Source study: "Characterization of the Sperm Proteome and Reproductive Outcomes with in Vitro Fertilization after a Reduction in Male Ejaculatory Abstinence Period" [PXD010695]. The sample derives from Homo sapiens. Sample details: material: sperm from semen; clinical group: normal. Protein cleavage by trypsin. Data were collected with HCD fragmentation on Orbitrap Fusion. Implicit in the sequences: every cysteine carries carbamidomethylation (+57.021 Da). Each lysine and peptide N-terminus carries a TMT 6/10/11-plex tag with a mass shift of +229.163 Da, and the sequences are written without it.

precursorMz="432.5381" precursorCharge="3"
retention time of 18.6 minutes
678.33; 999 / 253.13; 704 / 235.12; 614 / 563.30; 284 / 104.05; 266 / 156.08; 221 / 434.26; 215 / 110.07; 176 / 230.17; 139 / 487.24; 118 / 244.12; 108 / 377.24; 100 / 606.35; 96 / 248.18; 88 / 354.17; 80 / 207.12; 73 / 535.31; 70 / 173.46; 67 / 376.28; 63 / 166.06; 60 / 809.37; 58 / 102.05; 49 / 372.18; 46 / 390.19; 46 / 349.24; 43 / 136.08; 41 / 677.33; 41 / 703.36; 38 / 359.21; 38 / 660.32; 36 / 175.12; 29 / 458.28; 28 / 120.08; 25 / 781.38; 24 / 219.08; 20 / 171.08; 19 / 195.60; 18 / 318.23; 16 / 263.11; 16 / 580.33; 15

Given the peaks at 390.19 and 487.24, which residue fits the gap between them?
Observed difference: 97.05. Matching residue: proline (P). Residue mass: 97.05.

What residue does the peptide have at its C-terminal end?
H (histidine).

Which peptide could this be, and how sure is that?
FGEDMPHPH, 99%

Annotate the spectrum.
| m/z | ion |
|---|---|
| 102.05 | imm(E) |
| 104.05 | imm(M) |
| 110.07 | imm(H) |
| 120.08 | imm(F) |
| 156.08 | y1+ |
| 195.60 | y3++ |
| 230.17 | intact tag |
| 235.12 | y2-H2O+ |
| 244.12 | y4++ |
| 253.13 | y2+ |
| 349.24 | a1+ |
| 372.18 | y3-H2O+ |
| 377.24 | b1+ |
| 390.19 | y3+ |
| 434.26 | b2+ |
| 487.24 | y4+ |
| 535.31 | a3+ |
| 563.30 | b3+ |
| 660.32 | b4-H2O+ |
| 678.33 | b4+ |
| 781.38 | a5+ |
| 809.37 | b5+ |

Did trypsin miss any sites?
There are none.

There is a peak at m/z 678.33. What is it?
The identity of the m/z 678.33 peak is b4+: the first 4 residues (FGED), charge 1+.

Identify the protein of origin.
Protein deacetylase HDAC6 (HDAC6, Q9UBN7), residues 1207 to 1215.